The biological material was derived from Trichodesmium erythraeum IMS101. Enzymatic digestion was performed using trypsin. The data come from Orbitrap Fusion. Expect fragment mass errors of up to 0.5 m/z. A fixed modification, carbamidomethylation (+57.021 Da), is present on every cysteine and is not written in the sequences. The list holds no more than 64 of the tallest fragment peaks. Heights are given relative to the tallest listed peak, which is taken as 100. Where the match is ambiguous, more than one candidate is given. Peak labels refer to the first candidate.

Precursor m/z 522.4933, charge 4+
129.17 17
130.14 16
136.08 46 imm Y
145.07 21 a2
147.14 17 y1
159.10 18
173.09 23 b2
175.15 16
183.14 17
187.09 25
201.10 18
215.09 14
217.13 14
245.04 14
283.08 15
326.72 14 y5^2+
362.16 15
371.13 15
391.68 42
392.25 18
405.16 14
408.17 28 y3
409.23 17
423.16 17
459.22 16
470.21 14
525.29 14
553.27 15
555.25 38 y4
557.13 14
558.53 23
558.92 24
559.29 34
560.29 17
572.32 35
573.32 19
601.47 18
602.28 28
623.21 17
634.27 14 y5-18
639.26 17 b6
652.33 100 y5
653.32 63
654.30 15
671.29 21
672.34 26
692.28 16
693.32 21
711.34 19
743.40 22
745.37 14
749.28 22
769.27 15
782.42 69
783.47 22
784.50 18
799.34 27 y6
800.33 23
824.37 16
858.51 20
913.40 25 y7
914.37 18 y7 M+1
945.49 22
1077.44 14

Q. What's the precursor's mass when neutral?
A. From (m/z − 1.00728) × 4 we get 2085.944 Da.

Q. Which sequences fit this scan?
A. ATLEHSEDKYNFPFCTK
Chance of being right: 99%
Also possible: none found

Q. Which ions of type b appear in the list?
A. b2 and b6.

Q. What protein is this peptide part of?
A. Nitroreductase domain-containing protein (Tery_4337, Q10WP5), residues 307 to 323.